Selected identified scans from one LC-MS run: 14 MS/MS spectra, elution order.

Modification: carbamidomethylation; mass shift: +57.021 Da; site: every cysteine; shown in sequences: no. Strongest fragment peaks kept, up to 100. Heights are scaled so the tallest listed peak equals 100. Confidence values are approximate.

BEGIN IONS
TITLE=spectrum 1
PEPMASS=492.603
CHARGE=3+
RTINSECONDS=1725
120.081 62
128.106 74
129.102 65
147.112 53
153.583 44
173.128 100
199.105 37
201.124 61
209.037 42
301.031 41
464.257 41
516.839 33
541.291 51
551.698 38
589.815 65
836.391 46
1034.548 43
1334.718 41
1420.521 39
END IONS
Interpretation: VTPPPGHFTAQPVK (strong)
Explained peaks: 147.11 y1, 464.26 y8^2+, 541.29 y10^2+, 589.82 y11^2+, 201.12 b2, 129.10 y1-18, 173.13 a2, 199.11 TP internal, 120.08 F immonium

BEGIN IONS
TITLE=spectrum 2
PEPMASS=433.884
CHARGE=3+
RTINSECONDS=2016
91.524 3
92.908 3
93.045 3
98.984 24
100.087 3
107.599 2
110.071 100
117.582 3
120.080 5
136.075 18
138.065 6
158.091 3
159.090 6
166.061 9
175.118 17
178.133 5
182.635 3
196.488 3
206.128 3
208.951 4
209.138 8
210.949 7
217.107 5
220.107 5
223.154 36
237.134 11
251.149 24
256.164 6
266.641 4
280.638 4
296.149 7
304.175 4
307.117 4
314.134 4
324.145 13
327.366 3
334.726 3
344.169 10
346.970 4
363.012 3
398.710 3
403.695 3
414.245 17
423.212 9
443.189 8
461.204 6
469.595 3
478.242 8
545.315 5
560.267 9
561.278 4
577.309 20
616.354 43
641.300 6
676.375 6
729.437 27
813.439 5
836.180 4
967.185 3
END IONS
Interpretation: VHWHVYGVM[Oxidation]R (very strong)
Explained peaks: 175.12 y1, 478.24 y4, 641.30 y5, 237.13 b2, 423.21 b3, 560.27 b4, 280.64 b4^2+, 158.09 y1-17, 414.25 y4-64, 577.31 y5-64, 676.38 y6-64, 209.14 a2, 461.20 HWH internal, 110.07 H immonium, 136.08 Y immonium, 159.09 W immonium

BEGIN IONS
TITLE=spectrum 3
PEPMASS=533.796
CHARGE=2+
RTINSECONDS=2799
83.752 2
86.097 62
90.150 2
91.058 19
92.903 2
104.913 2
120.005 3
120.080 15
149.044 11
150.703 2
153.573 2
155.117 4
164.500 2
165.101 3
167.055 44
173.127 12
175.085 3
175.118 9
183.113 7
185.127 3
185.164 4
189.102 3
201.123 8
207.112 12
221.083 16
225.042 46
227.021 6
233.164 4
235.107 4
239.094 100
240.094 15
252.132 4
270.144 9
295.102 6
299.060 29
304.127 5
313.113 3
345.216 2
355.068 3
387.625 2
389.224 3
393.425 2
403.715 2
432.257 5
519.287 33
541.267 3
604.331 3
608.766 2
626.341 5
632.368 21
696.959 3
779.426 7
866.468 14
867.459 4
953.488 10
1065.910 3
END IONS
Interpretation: LSSFISSAVR (very strong)
Explained peaks: 175.12 y1, 432.26 y4, 519.29 y5, 632.37 y6, 779.43 y7, 866.47 y8, 953.49 y9, 201.12 b2, 183.11 b2-18, 270.14 b3-18, 173.13 a2, 86.10 L/I immonium, 120.08 F immonium

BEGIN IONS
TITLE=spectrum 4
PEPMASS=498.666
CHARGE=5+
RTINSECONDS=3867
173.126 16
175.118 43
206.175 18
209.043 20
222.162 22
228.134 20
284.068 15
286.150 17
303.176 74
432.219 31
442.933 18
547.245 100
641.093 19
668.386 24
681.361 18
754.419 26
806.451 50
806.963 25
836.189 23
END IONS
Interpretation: LKLDFHPHRPLLSGMSLDEQR (strong)
Explained peaks: 175.12 y1, 303.18 y2, 432.22 y3, 547.25 y4, 754.42 b6, 806.45 b14^2+, 286.15 y2-17

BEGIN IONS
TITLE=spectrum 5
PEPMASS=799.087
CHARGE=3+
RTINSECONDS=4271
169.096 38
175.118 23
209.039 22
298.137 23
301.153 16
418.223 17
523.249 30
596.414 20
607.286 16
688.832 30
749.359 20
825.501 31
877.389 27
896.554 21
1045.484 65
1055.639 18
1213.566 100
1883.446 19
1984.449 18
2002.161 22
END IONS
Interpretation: KIIAAVSAAAQGTPAPAEMAQWGR (strong)
Explained peaks: 175.12 y1, 418.22 y3, 877.39 y7, 1045.48 y9, 523.25 y9^2+, 1213.57 y11, 607.29 y11^2+, 596.41 b6, 896.55 b10, 169.10 PA internal, 298.14 PAE internal

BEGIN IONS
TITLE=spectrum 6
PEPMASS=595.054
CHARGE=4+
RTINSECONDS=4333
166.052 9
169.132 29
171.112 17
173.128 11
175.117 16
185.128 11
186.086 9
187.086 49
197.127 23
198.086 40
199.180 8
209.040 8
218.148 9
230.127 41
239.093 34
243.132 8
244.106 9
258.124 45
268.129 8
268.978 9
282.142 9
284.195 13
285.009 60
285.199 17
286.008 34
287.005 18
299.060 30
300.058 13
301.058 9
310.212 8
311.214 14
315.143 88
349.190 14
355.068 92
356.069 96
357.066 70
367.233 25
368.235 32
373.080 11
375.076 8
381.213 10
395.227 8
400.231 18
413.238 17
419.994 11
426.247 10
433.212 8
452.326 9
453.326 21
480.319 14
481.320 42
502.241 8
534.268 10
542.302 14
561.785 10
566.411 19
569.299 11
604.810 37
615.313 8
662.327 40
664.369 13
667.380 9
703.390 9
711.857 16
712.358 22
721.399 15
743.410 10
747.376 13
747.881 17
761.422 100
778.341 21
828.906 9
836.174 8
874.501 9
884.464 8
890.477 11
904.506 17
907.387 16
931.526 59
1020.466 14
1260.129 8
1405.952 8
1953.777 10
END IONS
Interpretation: AGHLGATLYAVDAASYFSRPGPR (strong)
Explained peaks: 175.12 y1, 426.25 y4, 569.30 y10^2+, 604.81 y11^2+, 662.33 y12^2+, 711.86 y13^2+, 747.38 y14^2+, 828.91 y15^2+, 721.40 b8, 884.46 b9, 703.39 b8-18, 712.36 y13^2+ isotope, 747.88 y14^2+ isotope
Probably co-isolated: AWGLPTTIMAK [z=2] - 218.15 y2, 258.12 b2, 315.14 b3, 349.19 y3, 664.37 y6, 761.42 y7, 874.50 y8, 931.53 y9

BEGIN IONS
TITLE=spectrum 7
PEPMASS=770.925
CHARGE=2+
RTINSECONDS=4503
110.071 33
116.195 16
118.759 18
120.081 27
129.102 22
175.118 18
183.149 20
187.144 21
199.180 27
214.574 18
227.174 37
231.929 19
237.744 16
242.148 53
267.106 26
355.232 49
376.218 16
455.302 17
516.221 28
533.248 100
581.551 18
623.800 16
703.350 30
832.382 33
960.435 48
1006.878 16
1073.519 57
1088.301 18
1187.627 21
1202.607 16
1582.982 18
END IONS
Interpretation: ILQLLQEAVPCTR (very strong)
Explained peaks: 175.12 y1, 533.25 y4, 703.35 y6, 227.17 b2, 355.23 b3, 516.22 y4-17, 199.18 a2

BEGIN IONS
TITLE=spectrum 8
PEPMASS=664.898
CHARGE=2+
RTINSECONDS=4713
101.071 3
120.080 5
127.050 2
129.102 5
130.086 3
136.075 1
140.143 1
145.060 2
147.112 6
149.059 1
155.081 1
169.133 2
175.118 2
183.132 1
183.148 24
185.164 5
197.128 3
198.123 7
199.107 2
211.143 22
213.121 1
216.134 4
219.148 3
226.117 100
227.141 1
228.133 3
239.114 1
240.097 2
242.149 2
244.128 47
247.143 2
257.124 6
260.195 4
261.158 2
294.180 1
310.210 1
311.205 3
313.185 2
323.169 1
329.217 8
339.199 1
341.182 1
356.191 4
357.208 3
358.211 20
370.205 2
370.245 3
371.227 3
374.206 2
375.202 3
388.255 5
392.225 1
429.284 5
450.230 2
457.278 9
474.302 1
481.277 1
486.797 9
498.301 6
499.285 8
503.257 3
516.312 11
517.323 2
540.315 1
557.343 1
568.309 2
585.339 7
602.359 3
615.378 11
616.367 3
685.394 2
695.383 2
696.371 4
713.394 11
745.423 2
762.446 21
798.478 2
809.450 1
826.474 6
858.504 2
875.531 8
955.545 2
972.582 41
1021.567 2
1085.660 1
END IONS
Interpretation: GSVIPLFVQQIK (very strong)
Explained peaks: 147.11 y1, 260.20 y2, 388.26 y3, 516.31 y4, 615.38 y5, 762.45 y6, 875.53 y7, 972.58 y8, 486.80 y8^2+, 1085.66 y9, 145.06 b2, 244.13 b3, 357.21 b4, 129.10 y1-18, 130.09 y1-17, 370.25 y3-18, 371.23 y3-17, 498.30 y4-18, 499.29 y4-17, 745.42 y6-17, 858.50 y7-17, 127.05 b2-18, 226.12 b3-18, 339.20 b4-18, 216.13 a3, 329.22 a4, 183.15 IP-28 internal, 211.14 IP internal, 219.15 FV-28 internal, 228.13 VQ internal, 242.15 QI internal, 247.14 FV internal, 257.12 QQ internal, 261.16 LF internal, 310.21 VIP internal, 356.19 VQQ internal, 358.21 PLF internal, 370.21 QQI internal, 375.20 FVQ internal, 457.28 PLFV internal, 503.26 FVQQ internal, 585.34 PLFVQ internal, 713.39 PLFVQQ internal, 101.07 Q immonium, 120.08 F immonium

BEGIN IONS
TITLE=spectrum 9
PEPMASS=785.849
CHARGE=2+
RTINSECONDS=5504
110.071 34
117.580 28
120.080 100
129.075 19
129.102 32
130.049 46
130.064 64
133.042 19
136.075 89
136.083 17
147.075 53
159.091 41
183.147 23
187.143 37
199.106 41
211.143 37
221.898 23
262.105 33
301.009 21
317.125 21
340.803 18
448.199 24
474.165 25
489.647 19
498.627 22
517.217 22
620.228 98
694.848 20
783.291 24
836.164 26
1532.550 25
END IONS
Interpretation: WFNAVGLYPTCDQ (strong)
Explained peaks: 147.08 y1, 262.11 y2, 620.23 y5, 783.29 y6, 448.20 b3, 130.05 y1-17, 199.11 PT internal, 474.17 PTCD internal, 120.08 F immonium, 133.04 C(cam) immonium, 136.08 Y immonium, 159.09 W immonium

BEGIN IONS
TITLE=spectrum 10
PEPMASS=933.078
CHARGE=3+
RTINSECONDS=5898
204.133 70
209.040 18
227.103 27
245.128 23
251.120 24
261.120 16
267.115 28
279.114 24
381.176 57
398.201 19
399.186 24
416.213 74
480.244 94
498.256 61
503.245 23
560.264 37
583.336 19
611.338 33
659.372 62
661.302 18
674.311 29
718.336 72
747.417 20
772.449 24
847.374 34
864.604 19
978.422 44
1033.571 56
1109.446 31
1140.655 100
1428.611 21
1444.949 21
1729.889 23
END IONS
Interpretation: KYVTAWMDSMGTGIFMMEGTGSPDGK (strong)
Explained peaks: 204.13 y2, 416.21 y4, 503.25 y5, 560.26 y6, 661.30 y7, 718.34 y8, 847.37 y9, 978.42 y10, 1109.45 y11, 1428.61 b13, 398.20 y4-18, 399.19 y4-17

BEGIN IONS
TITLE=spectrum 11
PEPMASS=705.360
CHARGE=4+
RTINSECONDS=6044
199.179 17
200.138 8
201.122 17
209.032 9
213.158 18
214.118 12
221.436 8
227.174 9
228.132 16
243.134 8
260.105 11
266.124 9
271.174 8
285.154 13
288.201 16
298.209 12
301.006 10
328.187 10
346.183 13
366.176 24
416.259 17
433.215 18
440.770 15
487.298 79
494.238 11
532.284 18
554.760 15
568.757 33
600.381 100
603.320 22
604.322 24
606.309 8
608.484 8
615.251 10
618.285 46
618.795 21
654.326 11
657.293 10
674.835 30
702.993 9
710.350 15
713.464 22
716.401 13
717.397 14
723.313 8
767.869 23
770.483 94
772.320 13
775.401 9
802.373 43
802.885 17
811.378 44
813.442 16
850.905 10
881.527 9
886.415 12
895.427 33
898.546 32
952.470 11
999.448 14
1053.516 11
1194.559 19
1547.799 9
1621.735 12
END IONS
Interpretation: DLHQYDINHVIADSPAMQGLLAQIR (very strong)
Explained peaks: 288.20 y2, 416.26 y3, 487.30 y4, 600.38 y5, 713.46 y6, 770.48 y7, 898.55 y8, 366.18 b3, 494.24 b4, 657.29 b5, 772.32 b6, 999.45 b8, 568.76 b9^2+, 618.29 b10^2+, 674.84 b11^2+, 710.35 b12^2+, 767.87 b13^2+, 1621.74 b14, 811.38 b14^2+, 895.43 b16^2+, 271.17 y2-17, 881.53 y8-17, 802.37 b14-18^2+, 850.91 b15-18^2+, 886.42 b16-18^2+, 201.12 a2, 199.18 LL-28 internal, 200.14 IN-28 internal, 213.16 VI internal, 227.17 LL internal, 228.13 IN internal, 260.11 MQ internal, 266.12 HQ internal, 298.21 LLA internal

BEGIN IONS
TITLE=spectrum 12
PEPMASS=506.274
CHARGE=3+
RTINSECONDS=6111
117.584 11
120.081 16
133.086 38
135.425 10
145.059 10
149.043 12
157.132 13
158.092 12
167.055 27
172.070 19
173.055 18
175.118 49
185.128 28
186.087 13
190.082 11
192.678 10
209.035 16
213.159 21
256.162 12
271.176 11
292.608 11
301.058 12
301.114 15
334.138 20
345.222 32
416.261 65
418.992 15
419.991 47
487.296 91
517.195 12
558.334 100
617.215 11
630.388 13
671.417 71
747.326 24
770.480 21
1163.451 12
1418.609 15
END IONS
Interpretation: DGQFDAIVLAAAGLR (very strong)
Explained peaks: 175.12 y1, 345.22 y3, 416.26 y4, 487.30 y5, 558.33 y6, 671.42 y7, 770.48 y8, 173.06 b2, 301.11 b3, 747.33 b7, 158.09 y1-17, 271.18 y2-17, 617.22 b6-17, 145.06 a2, 157.13 AI-28 internal, 185.13 AI internal, 186.09 GQ internal, 213.16 IV internal, 256.16 LAA internal, 334.14 FDA internal, 120.08 F immonium

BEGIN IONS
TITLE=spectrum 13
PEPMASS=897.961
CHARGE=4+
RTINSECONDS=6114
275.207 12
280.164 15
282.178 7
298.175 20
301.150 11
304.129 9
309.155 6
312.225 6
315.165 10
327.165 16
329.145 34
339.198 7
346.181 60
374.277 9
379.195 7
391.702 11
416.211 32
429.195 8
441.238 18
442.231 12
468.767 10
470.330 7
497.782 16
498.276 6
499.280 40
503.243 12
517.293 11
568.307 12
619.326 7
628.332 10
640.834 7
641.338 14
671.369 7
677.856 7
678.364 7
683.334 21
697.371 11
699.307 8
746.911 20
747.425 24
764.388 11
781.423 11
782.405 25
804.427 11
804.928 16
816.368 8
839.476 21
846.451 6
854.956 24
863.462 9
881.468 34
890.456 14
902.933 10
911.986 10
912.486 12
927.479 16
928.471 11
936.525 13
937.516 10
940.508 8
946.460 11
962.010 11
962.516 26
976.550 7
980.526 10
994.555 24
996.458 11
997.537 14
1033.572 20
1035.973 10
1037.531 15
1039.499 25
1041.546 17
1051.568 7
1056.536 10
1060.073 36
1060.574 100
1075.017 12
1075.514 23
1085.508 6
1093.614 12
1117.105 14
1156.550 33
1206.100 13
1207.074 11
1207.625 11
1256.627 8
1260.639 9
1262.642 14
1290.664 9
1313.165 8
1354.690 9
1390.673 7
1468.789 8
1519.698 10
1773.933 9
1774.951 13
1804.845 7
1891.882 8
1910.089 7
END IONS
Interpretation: AIPQTLQDVVLVYASVSGTKEEGFFEENYVKK (strong)
Explained peaks: 275.21 y2, 374.28 y3, 1056.54 y8, 1260.64 y10, 1804.85 y15, 902.93 y15^2+, 1891.88 y16, 946.46 y16^2+, 1039.50 y18^2+, 1075.02 y19^2+, 1156.55 y20^2+, 1206.10 y21^2+, 1262.64 y22^2+, 282.18 b3, 1075.51 y19^2+ isotope

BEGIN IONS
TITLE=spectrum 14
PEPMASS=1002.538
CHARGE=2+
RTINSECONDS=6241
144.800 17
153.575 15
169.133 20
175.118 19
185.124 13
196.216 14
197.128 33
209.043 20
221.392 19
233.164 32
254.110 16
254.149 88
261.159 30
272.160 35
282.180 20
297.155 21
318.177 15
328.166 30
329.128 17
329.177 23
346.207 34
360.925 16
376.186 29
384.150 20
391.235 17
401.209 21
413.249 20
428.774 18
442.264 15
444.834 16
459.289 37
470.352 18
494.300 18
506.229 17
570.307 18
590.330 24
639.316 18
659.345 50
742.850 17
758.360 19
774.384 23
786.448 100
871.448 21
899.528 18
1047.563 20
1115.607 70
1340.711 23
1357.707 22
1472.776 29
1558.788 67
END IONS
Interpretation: GTLFLDEISELPVMLQAK (strong)
Explained peaks: 346.21 y3, 459.29 y4, 590.33 y5, 786.45 y7, 899.53 y8, 1115.61 y10, 272.16 b3, 329.18 y3-17, 442.26 y4-17, 1340.71 y12-17, 254.15 b3-18, 758.36 b7-18, 871.45 b8-18, 169.13 PV-28 internal, 197.13 PV internal, 233.16 LF-28 internal, 261.16 LF internal, 328.17 PVM internal, 376.19 FLD internal

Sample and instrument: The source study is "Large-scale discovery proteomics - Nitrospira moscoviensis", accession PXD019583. The sample material stems from Nitrospira moscoviensis. Conditions of this sample: run type: fraction series; strain: M-1; genome: NZ_CP011801.1; material: cells; medium: NOB mineral salts medium with nitrite; setting: membrane bioreactor, steady state; extract: soluble protein fraction, high pH reversed-phase fractionated; fraction: high pH fraction 7. The digesting enzyme was trypsin. The mass spectrometer was Q Exactive.